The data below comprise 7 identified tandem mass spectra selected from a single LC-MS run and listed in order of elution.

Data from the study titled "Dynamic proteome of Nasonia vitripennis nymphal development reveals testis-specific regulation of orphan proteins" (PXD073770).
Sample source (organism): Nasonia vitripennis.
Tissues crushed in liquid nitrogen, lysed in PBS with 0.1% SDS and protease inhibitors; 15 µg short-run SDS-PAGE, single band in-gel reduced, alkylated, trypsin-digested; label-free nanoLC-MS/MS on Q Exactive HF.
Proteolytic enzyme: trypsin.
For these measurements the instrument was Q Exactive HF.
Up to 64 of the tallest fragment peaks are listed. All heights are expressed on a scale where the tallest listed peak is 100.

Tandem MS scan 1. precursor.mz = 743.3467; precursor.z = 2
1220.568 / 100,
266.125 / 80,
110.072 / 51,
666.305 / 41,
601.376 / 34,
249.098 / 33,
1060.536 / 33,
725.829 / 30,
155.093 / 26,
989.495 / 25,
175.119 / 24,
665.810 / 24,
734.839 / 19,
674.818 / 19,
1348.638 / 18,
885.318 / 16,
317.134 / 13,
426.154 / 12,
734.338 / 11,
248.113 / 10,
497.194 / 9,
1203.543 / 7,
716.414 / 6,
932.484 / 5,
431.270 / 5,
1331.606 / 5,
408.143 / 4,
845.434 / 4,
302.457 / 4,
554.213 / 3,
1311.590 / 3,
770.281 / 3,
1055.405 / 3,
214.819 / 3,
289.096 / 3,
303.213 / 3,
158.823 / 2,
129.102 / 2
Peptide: HQC[Carbamidomethyl]AGSEDAVQKR (prob. 0.99)
Matched intensity: 88%
Bond coverage: 11 of 12
Measured neutral mass: 1484.679 Da
Order not shown by the fragments: A9-V10
Fragment annotation: y11 at 1220.568; b2 at 266.125; imm. H at 110.072; y12-NH3(2+) at 666.305; y5 at 601.376; b2-NH3 at 249.098; y10 at 1060.536; y9 at 989.495; y1 at 175.119; y12-H2O(2+) at 665.810; p-NH3(2+) at 734.839; y12(2+) at 674.818; y12 at 1348.638; b8 at 885.318; b3 at 426.154; p-H2O(2+) at 734.338; b2-H2O at 248.113; b4 at 497.194; y11-NH3 at 1203.543; y6 at 716.414; y8 at 932.484; y3 at 431.270; y12-NH3 at 1331.606; b3-H2O at 408.143; y7 at 845.434; b5 at 554.213; b12 at 1311.590; b7 at 770.281; b10 at 1055.405; internal QC[Carbamidomethyl] at 289.096; y2 at 303.213

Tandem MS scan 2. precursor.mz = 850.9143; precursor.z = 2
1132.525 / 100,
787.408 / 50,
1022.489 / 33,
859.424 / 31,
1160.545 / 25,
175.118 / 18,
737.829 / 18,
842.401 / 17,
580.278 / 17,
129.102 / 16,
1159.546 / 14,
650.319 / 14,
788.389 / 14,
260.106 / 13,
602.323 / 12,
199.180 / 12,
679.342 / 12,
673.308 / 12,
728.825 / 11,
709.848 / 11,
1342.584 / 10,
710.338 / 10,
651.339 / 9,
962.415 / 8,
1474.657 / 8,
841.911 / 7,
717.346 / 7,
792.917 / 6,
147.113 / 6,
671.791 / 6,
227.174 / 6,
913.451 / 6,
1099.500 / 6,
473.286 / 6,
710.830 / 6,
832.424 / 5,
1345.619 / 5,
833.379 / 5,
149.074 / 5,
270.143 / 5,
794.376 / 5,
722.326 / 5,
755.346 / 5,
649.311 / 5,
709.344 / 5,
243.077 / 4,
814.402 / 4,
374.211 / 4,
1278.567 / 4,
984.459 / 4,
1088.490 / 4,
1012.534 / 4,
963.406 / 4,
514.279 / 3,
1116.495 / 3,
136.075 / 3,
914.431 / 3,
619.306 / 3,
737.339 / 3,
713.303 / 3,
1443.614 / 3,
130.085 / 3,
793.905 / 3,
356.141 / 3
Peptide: LIEGEHYAADEVAQR (prob. 0.99)
Matched intensity: 43%
Bond coverage: 12 of 14
Measured neutral mass: 1699.814 Da
Order not shown by the fragments: G4-E5, A13-Q14
Fragment annotation: y9 at 1022.489; y8 at 859.424; y1 at 175.118; y13(2+) at 737.829; b7 at 842.401; y10(2+) at 580.278; y10 at 1159.546; y7 at 788.389; y5 at 602.323; a2 at 199.180; b6 at 679.342; y12(2+) at 673.308; y13-H2O(2+) at 728.825; y13 at 1474.657; p-H2O(2+) at 841.911; y6 at 717.346; b2 at 227.174; b8 at 913.451; b10 at 1099.500; y4 at 473.286; y12 at 1345.619; y14(2+) at 794.376; b14-NH3(2+) at 755.346; a7 at 814.402; y3 at 374.211; imm. Y at 136.075

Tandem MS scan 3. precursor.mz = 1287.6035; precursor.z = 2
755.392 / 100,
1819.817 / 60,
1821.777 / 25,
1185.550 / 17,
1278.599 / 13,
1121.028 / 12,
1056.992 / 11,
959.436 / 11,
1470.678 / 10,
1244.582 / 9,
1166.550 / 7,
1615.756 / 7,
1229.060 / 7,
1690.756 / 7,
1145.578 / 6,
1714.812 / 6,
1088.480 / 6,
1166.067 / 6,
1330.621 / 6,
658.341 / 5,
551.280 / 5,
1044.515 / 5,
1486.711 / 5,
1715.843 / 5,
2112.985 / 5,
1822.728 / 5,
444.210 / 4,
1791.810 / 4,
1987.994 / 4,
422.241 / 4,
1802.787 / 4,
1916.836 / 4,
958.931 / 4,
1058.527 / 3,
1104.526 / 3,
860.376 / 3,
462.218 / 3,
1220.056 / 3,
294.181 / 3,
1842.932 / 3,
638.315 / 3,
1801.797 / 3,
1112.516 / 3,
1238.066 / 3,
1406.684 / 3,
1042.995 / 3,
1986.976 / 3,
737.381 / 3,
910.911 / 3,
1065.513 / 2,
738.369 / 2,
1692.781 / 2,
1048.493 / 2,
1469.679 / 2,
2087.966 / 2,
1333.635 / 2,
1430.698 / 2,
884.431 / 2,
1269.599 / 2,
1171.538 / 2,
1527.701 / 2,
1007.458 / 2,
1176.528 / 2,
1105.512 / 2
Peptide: GGEGGETGSKVERPEGYEPPVQESV (prob. 0.99)
Matched intensity: 83%
Bond coverage: 18 of 24
Measured neutral mass: 2573.192 Da
Order not shown by the fragments: G1-E3, G4-E6, G8-S9, P14-E15
Fragment annotation: y7 at 755.392; b18 at 1819.817; b23(2+) at 1185.550; p-H2O(2+) at 1278.599; b22(2+) at 1121.028; b21(2+) at 1056.992; b11 at 959.436; b15 at 1470.678; b13 at 1244.582; y14 at 1615.756; b24(2+) at 1229.060; b17 at 1690.756; y15 at 1714.812; b12 at 1088.480; y22(2+) at 1166.067; y12 at 1330.621; y6 at 658.341; internal PPVQE at 551.280; y19(2+) at 1044.515; y13 at 1486.711; b21 at 2112.985; y4-H2O at 444.210; a18 at 1791.810; y18 M+1 at 1987.994; internal PPVQ at 422.241; b18-NH3 at 1802.787; b19 at 1916.836; b19(2+) at 958.931; y10 at 1104.526; b10 at 860.376; y4 at 462.218; b24-H2O(2+) at 1220.056; internal PPV at 294.181; y16 at 1842.932; internal PPVQES at 638.315; b18-H2O at 1801.797; b22-NH3(2+) at 1112.516; y18 at 1986.976; y7-H2O at 737.381; y7-NH3 at 738.369; b21-NH3(2+) at 1048.493; y13-NH3 at 1469.679; y8 at 884.431; b16 at 1527.701; b20(2+) at 1007.458; b23-H2O(2+) at 1176.528

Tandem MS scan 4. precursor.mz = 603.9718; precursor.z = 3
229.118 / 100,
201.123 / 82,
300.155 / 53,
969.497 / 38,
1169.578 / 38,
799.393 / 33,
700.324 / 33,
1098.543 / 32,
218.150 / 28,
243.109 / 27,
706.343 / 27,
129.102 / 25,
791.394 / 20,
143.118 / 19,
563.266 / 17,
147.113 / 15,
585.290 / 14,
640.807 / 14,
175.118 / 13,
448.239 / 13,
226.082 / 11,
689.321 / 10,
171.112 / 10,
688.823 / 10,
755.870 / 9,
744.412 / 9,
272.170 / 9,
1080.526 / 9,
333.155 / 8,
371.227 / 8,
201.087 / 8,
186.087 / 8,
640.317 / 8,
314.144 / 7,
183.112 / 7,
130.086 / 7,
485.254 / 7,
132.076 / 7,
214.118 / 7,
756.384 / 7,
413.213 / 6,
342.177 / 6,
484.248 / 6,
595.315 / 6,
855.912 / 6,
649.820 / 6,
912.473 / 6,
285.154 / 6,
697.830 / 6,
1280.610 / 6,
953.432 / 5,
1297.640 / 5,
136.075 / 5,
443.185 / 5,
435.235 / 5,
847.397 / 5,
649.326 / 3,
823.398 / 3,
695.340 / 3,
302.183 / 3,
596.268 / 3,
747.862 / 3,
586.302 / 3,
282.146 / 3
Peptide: VEAVNQAEGIVHDTEAK (prob. 0.99)
Matched intensity: 83%
Bond coverage: 15 of 16
Measured neutral mass: 1808.894 Da
Order not shown by the fragments: T14-E15
Fragment annotation: b2 at 229.118; a2 at 201.123; b3 at 300.155; y9 at 969.497; y11 at 1169.578; y7 at 799.393; y6 at 700.324; y10 at 1098.543; y2 at 218.150; internal NQ at 243.109; y13(2+) at 706.343; y1-H2O at 129.102; y15(2+) at 791.394; internal AV-CO at 143.118; y5 at 563.266; y1 at 147.113; y11(2+) at 585.290; y12-NH3(2+) at 640.807; y4 at 448.239; internal AV at 171.112; y14(2+) at 755.870; y10-H2O at 1080.526; internal EA at 201.087; y12-H2O(2+) at 640.317; internal NQA at 314.144; y1-NH3 at 130.086; y9(2+) at 485.254; internal VN at 214.118; internal AVNQ at 413.213; internal VNQ at 342.177; y16(2+) at 855.912; y8 at 912.473; internal AVN at 285.154; y13-NH3(2+) at 697.830; y12-NH3 at 1280.610; y12 at 1297.640; internal NQAE at 443.185; y16-NH3(2+) at 847.397; y12(2+) at 649.326; b8-H2O at 823.398; b7-NH3 at 695.340; b3-H2O at 282.146

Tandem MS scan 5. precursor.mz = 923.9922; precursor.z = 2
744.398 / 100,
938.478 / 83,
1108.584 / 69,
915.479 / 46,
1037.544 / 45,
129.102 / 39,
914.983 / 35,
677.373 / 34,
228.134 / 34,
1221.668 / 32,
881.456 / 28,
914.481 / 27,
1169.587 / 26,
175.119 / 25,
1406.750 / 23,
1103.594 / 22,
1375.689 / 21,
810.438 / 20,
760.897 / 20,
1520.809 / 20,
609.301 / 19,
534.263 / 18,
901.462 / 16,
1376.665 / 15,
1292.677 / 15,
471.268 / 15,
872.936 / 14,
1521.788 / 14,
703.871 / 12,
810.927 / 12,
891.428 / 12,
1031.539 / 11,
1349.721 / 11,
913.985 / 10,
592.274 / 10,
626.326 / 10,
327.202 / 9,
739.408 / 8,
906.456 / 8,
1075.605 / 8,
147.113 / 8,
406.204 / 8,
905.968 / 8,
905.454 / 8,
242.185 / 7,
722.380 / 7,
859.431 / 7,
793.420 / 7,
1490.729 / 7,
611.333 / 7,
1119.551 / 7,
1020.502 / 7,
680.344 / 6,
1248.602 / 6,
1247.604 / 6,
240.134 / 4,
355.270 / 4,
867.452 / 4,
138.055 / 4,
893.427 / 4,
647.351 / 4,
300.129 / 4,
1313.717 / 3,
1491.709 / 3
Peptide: LNVNGGAIAVGHPLGASGSR (prob. 0.90)
Matched intensity: 67%
Bond coverage: 16 of 19
Measured neutral mass: 1845.970 Da
Order not shown by the fragments: G6-A7, G15-A16, S17-G18
Fragment annotation: y8 at 744.398; y10 at 938.478; y12 at 1108.584; p-NH3(2+) at 915.479; y11 at 1037.544; p-H2O(2+) at 914.983; b15-NH3(2+) at 677.373; b2 at 228.134; y13 at 1221.668; y9 at 881.456; y1 at 175.119; y16 at 1406.750; b12 at 1103.594; b9 at 810.438; y17(2+) at 760.897; b7-NH3 at 609.301; y6 at 534.263; y16(2+) at 703.871; y15 at 1349.721; b7 at 626.326; b3 at 327.202; b8 at 739.408; a12 at 1075.605; y4 at 406.204; b8-NH3 at 722.380; b18(2+) at 793.420; y13(2+) at 611.333; y19(2+) at 867.452; y7 at 647.351; internal NGGA at 300.129; b14 at 1313.717

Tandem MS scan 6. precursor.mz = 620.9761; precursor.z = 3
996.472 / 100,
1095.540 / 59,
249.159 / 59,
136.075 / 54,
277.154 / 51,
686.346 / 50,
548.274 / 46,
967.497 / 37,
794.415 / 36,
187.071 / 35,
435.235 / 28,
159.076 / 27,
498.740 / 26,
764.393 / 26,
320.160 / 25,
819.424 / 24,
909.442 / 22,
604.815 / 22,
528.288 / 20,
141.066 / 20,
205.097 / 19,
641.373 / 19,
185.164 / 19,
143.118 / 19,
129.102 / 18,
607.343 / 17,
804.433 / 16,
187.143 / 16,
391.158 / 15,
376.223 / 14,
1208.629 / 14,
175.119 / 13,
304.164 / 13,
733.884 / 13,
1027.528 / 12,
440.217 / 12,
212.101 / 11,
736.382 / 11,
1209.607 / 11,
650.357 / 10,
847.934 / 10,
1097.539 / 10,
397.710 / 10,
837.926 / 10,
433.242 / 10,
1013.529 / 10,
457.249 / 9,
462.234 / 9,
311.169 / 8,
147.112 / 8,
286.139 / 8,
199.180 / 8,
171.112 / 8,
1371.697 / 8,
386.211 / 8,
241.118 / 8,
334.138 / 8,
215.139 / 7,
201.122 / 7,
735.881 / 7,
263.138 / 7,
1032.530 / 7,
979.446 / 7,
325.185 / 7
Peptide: GEFGVYLVSDGSSKPYR (prob. 0.99)
Matched intensity: 67%
Bond coverage: 12 of 16
Measured neutral mass: 1859.906 Da
Order not shown by the fragments: G1-E2, G11-S12, S13-K14, P15-Y16
Fragment annotation: y9 at 996.472; y10 at 1095.540; internal YL-CO at 249.159; imm. Y at 136.075; internal YL at 277.154; y12(2+) at 686.346; y10(2+) at 548.274; y7 at 794.415; b2 at 187.071; y3 at 435.235; a2 at 159.076; y9(2+) at 498.740; y14(2+) at 764.393; internal GVY at 320.160; y8 at 909.442; y11(2+) at 604.815; internal FG at 205.097; b4 at 391.158; internal VYL at 376.223; y11 at 1208.629; y1 at 175.119; internal FGV at 304.164; y13(2+) M+1 at 736.382; y5 at 650.357; y7(2+) at 397.710; y15(2+) at 837.926; internal GVYL at 433.242; y12 at 1371.697; b3 at 334.138; y13(2+) at 735.881; internal VY at 263.138; y9-NH3 at 979.446

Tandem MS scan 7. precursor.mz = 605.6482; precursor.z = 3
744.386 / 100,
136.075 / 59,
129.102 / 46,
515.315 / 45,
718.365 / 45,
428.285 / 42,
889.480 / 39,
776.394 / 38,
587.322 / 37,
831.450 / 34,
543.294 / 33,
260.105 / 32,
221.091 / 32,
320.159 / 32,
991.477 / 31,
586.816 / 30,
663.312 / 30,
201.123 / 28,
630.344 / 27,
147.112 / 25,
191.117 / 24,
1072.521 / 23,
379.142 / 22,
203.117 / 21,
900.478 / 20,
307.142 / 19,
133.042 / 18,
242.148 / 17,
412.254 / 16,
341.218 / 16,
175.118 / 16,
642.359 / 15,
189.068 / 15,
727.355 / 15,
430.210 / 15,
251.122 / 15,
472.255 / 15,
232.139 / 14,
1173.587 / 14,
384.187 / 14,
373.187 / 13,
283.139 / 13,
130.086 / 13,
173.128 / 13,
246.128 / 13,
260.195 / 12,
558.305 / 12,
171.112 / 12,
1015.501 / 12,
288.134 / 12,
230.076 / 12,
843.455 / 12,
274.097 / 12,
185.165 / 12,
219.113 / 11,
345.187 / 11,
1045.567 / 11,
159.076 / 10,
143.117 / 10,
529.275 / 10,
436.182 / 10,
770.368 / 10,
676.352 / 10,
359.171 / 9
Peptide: MGAIVAVTGDGVNDSPALK (prob. 0.99)
Matched intensity: 40%
Bond coverage: 16 of 18
Measured neutral mass: 1813.923 Da
Order not shown by the fragments: M1-G2, P16-A17
Fragment annotation: y7 at 744.386; y1-H2O at 129.102; y5 at 515.315; y4 at 428.285; b6 at 543.294; b3 at 260.105; y6 at 630.344; y1 at 147.112; y11 at 1072.521; y9 at 900.478; internal GAI at 242.148; internal GAIV at 341.218; b7 at 642.359; b2 at 189.068; y7-NH3 at 727.355; b5 at 472.255; b4 at 373.187; y1-NH3 at 130.086; y2 at 260.195; y10 at 1015.501; internal GDG at 230.076; y8 at 843.455
Probably mixed in: YGVLINIEC[Carbamidomethyl]K [z=2] - b2 at 221.091; y2 at 307.142; b3 at 320.159; y3 at 436.182; y5 at 663.312; y6 at 776.394; y7 at 889.480; y9 at 1045.567